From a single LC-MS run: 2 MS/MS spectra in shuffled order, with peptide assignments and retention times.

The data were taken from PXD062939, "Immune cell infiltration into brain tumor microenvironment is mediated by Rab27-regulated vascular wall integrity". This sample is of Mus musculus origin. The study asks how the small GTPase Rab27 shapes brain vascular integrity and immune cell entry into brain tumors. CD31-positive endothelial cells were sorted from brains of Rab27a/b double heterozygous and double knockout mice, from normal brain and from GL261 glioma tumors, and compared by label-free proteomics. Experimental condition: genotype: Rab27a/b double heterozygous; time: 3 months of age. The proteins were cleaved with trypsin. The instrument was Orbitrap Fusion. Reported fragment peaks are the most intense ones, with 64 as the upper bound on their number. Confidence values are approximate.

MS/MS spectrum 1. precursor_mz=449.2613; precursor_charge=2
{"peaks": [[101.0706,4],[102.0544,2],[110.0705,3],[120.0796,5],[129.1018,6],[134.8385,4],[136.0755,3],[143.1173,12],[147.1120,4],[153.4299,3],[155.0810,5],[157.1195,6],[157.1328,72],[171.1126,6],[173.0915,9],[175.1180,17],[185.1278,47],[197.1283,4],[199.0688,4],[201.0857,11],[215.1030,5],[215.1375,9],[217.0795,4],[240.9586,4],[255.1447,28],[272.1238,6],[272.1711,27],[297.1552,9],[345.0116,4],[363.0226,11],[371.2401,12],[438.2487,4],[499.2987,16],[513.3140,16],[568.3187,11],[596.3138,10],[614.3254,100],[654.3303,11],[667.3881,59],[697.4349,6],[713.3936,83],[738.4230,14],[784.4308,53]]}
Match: LAVS(fo)QVPR
Assignment confidence: high
Assignments:
  101.0706 imm. Q
  143.1173 internal AV-CO
  157.1328 a2
  171.1126 internal AV
  175.1180 y1
  185.1278 b2
  197.1283 internal VP
  215.1030 internal VS(fo)
  255.1447 y2-NH3
  272.1711 y2
  371.2401 y3
  499.2987 y4
  596.3138 y5-H2O
  614.3254 y5
  713.3936 y6
  784.4308 y7
tR = 29.5 min

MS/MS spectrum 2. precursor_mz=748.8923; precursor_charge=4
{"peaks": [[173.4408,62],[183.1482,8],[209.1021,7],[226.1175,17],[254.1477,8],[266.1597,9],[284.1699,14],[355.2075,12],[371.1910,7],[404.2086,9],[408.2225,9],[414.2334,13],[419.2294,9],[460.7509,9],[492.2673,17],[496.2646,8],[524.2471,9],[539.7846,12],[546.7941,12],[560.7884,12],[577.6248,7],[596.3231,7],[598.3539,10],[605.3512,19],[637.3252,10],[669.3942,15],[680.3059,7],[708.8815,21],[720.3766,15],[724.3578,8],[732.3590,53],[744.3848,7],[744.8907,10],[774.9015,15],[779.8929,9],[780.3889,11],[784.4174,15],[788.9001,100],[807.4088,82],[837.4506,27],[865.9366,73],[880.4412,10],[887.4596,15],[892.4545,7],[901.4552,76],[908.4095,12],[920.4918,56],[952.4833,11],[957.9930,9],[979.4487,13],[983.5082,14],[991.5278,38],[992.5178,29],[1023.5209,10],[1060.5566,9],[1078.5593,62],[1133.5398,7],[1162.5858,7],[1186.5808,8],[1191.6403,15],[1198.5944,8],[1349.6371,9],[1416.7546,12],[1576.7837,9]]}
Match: KVADALAS(fo)AAGHLDDLPGALSALSDLHAHK
Assignment confidence: high
Assignments:
  209.1021 internal HA
  226.1175 internal PGA
  266.1597 y2-H2O
  284.1699 y2
  355.2075 y3
  371.1910 internal ADAL
  404.2086 y7^2
  414.2334 b4
  419.2294 b9-H2O^2
  460.7509 y8^2
  492.2673 y4
  496.2646 y9^2
  539.7846 y10^2
  560.7884 b12^2
  577.6248 b18^3
  596.3231 y11^2
  598.3539 b6
  605.3512 y5
  669.3942 b7
  708.8815 y14^2
  720.3766 y6
  732.3590 b15^2
  744.3848 parent-H2O^4
  779.8929 b16-H2O^2
  780.3889 b16-NH3^2
  784.4174 b8
  788.9001 b16^2
  807.4088 y7
  837.4506 b9-H2O
  865.9366 b18^2
  880.4412 y17^2
  892.4545 b19-H2O^2
  901.4552 b19^2
  920.4918 y8
  957.9930 b20^2
  983.5082 b11
  991.5278 y9
  992.5178 b21-H2O^2
  1060.5566 y10-H2O
  1078.5593 y10
  1162.5858 y23^2
  1191.6403 y11
  1416.7546 y14
  1576.7837 b16
tR = 85.7 min